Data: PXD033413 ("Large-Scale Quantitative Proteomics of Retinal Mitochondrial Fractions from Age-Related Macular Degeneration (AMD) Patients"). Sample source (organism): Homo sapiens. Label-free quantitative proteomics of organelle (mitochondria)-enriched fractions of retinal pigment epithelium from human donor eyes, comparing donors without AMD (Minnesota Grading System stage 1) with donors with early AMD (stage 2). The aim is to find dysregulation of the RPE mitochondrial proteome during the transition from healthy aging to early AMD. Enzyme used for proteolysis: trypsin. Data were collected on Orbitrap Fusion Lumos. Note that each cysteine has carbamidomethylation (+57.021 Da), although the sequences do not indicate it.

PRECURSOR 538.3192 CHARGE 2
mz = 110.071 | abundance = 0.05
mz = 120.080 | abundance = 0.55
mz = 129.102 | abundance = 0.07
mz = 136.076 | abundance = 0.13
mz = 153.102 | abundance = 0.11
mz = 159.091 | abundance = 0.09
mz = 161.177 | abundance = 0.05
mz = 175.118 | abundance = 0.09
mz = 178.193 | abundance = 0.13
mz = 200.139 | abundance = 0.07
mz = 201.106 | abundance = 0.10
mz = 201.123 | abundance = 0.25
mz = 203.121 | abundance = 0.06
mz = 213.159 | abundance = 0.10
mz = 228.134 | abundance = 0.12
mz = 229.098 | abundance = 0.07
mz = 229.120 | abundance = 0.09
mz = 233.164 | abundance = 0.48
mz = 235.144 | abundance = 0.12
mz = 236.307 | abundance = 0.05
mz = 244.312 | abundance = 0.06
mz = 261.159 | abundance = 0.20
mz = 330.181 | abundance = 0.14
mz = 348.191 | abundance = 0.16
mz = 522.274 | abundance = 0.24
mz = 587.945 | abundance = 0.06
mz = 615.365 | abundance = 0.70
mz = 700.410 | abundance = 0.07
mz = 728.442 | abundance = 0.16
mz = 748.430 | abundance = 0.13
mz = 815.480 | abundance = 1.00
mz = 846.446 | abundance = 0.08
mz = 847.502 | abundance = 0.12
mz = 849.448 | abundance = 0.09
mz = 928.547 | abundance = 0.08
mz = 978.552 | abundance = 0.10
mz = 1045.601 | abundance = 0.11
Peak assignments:
175.118	y1
615.365	y5
728.442	y6
815.480	y7
261.159	b2
348.191	b3
330.181	b3-18
233.164	a2
201.106	int PM-28
201.123	int LS
213.159	int LV
229.098	int PM
120.080	F immonium
Call: FLSLPMLVR (confidence 0.99)
PTMs: none
Elemental formula: C51H86N12O11S
Theoretical neutral mass: 1074.6260 Da
Error: -2.0 ppm
Intensity explained: 64%
Cleavages seen: 4 of 8
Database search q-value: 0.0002